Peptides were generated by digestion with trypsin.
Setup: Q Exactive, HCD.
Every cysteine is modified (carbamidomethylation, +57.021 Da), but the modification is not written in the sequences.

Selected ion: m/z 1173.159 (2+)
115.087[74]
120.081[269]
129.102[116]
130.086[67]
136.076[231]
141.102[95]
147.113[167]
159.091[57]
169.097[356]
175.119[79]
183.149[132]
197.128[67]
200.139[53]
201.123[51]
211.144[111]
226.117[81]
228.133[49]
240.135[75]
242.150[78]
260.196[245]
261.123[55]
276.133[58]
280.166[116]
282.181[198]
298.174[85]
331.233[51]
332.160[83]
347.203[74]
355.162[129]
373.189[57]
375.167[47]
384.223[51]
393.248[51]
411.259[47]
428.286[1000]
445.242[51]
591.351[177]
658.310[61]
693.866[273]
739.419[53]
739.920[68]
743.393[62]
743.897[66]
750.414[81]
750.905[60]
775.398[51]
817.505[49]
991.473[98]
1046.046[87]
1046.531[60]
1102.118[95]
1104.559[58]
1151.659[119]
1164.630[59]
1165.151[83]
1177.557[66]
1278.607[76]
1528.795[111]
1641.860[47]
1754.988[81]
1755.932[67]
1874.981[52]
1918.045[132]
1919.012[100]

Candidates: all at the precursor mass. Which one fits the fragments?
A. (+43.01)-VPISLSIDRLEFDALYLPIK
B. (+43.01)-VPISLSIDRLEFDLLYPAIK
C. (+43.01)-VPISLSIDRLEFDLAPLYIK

Answer: B
Matched ions (b and y): 7 for A, 13 for B and 8 for C.

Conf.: 0.85
Annotation:
ion	m/z
a1	115.087
imm. F	120.081
y1-H2O	129.102
y1-NH3	130.086
imm. Y	136.076
internal PA-CO	141.102
y1	147.113
internal PA	169.097
internal PI-CO	183.149
internal IS	201.123
internal PI	211.144
b2	240.135
y2	260.196
internal YP	261.123
internal PIS-H2O	280.166
internal PAI	282.181
internal PIS	298.174
y3	331.233
internal YPA	332.160
y4-NH3	411.259
y4	428.286
internal LYPA	445.242
y5	591.351
y12(2+)	739.419
y12(2+) iso1	739.920
y7	817.505
y19(2+)	1102.118
precursor-NH3(2+)	1164.630
b13	1528.795
b14	1641.860
b15	1754.988
b16	1918.045